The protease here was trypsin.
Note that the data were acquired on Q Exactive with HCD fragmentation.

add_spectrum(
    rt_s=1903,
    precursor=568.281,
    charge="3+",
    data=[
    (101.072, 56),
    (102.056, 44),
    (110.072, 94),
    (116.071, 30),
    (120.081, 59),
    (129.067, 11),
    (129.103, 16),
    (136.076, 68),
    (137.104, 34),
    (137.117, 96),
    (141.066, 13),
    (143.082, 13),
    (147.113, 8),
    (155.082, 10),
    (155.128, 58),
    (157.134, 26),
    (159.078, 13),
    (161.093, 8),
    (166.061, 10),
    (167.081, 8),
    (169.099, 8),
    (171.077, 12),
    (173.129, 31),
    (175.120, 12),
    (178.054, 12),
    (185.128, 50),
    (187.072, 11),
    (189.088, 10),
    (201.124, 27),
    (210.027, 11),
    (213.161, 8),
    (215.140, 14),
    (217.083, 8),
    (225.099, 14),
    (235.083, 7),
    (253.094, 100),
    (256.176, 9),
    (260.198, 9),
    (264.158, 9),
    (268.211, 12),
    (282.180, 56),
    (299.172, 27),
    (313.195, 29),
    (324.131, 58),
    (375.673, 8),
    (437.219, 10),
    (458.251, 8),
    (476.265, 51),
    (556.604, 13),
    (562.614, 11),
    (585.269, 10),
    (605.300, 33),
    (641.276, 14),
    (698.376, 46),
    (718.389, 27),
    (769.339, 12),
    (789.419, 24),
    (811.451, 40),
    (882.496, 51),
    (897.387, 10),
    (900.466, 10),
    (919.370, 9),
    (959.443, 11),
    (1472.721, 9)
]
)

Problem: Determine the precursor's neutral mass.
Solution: The neutral mass is 1701.821 Da, from (m/z − 1.00728) × 3.

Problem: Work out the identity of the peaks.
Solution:
155.128	y(1)
256.176	y(2)
313.195	y(3)
476.265	y(4)
605.300	y(5)
718.389	y(6)
789.419	y(7)
137.117	y(1)-H2O
458.251	y(4)-H2O
900.466	y(8)-NH3
641.276	b(6)-NH3
769.339	b(7)-NH3
897.387	b(8)-NH3
101.072	a(1)
562.614	parent-NH3 3+
102.056	E immonium
110.072	H immonium
120.081	F immonium
136.076	Y immonium

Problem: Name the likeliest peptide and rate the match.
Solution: QGTFHSQQALEYGTK[Label:13C(6)15N(2)]
Chance of being right: 0.99

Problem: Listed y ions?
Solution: y1, y2, y3, y4, y5, y6 and y7.